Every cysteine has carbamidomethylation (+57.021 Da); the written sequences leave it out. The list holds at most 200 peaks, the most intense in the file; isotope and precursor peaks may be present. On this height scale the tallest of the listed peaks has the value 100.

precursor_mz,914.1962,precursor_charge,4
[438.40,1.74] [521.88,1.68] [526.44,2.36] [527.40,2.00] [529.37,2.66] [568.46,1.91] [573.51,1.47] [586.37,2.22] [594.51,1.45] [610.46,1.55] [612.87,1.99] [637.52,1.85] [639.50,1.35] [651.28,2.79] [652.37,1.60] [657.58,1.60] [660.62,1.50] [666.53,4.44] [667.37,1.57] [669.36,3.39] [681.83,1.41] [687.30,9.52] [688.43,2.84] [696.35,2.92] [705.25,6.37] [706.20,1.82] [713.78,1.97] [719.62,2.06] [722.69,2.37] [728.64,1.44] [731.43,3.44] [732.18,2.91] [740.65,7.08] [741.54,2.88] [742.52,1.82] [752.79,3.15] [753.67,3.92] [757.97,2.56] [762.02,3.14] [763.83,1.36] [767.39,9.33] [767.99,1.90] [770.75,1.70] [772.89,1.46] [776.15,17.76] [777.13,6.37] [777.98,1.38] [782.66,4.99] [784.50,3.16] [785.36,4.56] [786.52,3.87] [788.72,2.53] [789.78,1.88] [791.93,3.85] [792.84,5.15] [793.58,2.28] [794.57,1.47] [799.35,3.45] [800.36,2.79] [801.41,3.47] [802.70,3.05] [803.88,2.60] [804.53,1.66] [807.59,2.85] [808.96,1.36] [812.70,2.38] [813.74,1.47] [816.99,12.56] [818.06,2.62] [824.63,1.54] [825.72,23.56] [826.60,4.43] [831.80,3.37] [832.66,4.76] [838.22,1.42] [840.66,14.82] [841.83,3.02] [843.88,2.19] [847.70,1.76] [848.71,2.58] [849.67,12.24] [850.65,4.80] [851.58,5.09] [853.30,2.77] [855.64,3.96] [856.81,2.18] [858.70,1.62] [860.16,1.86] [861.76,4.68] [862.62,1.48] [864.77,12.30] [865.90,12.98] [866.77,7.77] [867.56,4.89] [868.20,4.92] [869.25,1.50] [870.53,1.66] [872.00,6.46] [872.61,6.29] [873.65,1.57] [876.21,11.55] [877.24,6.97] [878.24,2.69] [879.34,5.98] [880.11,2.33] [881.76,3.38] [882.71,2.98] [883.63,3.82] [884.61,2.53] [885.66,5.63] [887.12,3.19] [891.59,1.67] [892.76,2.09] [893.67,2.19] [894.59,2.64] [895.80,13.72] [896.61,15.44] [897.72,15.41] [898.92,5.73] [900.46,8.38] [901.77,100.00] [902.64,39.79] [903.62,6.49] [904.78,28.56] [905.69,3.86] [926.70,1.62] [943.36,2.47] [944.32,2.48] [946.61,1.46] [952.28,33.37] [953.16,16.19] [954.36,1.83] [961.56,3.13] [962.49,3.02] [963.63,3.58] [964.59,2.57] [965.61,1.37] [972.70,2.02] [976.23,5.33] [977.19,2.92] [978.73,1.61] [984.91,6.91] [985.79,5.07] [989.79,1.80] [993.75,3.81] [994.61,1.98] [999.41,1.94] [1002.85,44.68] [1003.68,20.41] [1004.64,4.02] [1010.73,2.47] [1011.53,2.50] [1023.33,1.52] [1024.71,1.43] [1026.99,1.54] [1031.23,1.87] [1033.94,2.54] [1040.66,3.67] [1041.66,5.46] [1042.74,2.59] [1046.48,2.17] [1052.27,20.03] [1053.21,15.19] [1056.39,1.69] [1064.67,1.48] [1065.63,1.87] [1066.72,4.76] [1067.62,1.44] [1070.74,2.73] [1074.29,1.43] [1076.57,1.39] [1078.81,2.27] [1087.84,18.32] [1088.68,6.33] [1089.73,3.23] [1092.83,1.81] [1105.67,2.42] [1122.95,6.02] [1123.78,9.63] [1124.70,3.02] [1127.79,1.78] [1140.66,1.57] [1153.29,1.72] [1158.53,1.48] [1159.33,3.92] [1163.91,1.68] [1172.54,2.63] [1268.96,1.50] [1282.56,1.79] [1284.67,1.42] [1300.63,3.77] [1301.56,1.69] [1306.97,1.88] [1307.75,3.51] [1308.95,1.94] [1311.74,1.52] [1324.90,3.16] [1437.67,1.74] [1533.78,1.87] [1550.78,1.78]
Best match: KAQEETPQQPEAAAAVTTPVTPAGHSHPETNSNEK as its M+1 isotope [tentative] / KAQEETPQQPEAAAAVTTPVTPAGHSHPETNSN[+0.9840]EK [doubtful] / KAQEETPQQPEAAAAVTTPVTPAGHSHPETN[+0.9840]SNEK [doubtful]
Neutral mass: 3652.756 Da (M+1 peak)
Fragment matches (top candidate): 586.37 b5+ | 687.30 b6+ | 688.43 b6+ isotope | 776.15 b15++ | 784.50 b7+ | 825.72 b16++ | 876.21 b17++ | 900.46 y8-H2O+ | 901.77 y17++ | 952.28 y18++ | 1002.85 y19++ | 1052.27 y20++ | 1087.84 y21++ | 1123.78 b22++

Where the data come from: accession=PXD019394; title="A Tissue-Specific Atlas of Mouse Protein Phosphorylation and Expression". The biological material was derived from Mus musculus. Sample details: run type: fraction series; material: brain; extract: whole proteome, in-gel tryptic digest; fraction: 5. Enzyme: trypsin. Instrument = LTQ Orbitrap; fragmentation = CID. Fragment masses are of low resolution, good to about 0.5 m/z.